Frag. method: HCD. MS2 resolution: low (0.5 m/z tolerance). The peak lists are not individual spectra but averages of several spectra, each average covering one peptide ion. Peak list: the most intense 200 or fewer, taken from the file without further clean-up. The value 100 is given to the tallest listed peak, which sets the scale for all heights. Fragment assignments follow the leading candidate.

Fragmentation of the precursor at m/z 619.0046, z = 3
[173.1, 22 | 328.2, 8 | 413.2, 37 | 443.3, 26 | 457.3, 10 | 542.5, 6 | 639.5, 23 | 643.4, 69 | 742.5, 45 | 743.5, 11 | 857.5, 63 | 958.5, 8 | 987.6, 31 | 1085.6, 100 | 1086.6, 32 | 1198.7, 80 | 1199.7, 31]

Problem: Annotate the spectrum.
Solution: 443.3: y3 +MHR, 643.4: y5 +IS, 742.5: y6 +V, 857.5: y7 +D, 1085.6: y9 +VE, 1198.7: y10 +L, 328.2: b3 +ILT, 457.3: b4 +E, 639.5: b6-H2O, 743.5: y6 M+1, 1086.6: y9 M+1, 1199.7: y10 M+1

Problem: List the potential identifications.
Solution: ILTETVLVEDVISMHR [secure, 99%]

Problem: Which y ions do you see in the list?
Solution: y3, y5, y6, y7, y9 and y10.

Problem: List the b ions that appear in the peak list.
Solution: b3 and b4.

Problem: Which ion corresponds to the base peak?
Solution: m/z 1085.6 = y9; the last 9 residues (VEDVISMHR), charge 1+.

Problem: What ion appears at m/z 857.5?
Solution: m/z 857.5 represents y7, namely the last 7 residues (DVISMHR), charge 1+.